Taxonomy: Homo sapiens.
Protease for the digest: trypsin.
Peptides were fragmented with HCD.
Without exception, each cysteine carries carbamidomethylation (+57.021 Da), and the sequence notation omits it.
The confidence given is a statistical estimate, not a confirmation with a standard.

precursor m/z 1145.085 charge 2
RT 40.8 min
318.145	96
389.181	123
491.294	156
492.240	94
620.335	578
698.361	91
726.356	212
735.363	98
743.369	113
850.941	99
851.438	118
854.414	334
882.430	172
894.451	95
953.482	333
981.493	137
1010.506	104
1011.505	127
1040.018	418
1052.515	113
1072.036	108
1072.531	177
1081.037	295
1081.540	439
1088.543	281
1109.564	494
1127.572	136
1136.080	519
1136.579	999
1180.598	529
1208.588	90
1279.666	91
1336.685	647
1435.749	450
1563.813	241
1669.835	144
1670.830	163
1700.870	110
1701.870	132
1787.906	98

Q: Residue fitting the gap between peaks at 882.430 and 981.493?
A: Observed difference: 99.063. Matching residue: valine (V). Residue mass: 99.068.

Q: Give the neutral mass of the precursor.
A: Evaluating 2 × (m/z − 1.00728) gives 2288.155 Da.

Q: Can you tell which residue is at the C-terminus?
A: The residue is lysine (K).

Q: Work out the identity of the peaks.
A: 1136.579 is precursor-NH3^2; 1336.685 is y13; 620.335 is y5; 1180.598 is b12; 1136.080 is precursor-H2O^2; 1109.564 is b11; 1435.749 is y14; 1040.018 is y20^2; 854.414 is b8; 953.482 is b9; 1088.543 is y21^2; 1563.813 is y15; 726.356 is b7; 1072.531 is b21^2 iso1; 882.430 is y7; 1670.830 is b17 iso1; 491.294 is y4; 1669.835 is b17; 981.493 is y8; 1701.870 is y16 iso1; 1011.505 is y19^2; 389.181 is internal PGYA; 851.438 is y16^2 iso1; 1700.870 is y16; 1072.036 is b21^2; 1010.506 is b10; 850.941 is y16^2; 1787.906 is y17; 735.363 is y6; 318.145 is internal PGY; 894.451 is y17^2; 698.361 is a7; 1279.666 is y12

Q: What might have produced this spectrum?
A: LPGYASHQVGVAGAVFDESTRK
ID confidence: almost certain
Other contenders: none found

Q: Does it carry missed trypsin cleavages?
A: Missed sites: 1, after R21.

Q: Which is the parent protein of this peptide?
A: Nucleoside diphosphate-linked moiety X motif 6 (NUDT6, P53370), residues 136 to 157.

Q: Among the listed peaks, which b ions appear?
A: b7, b8, b9, b10, b11, b12, b17 and b21.

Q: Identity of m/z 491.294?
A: That peak, m/z 491.294, is y4: the last 4 residues (STRK), charge 1+.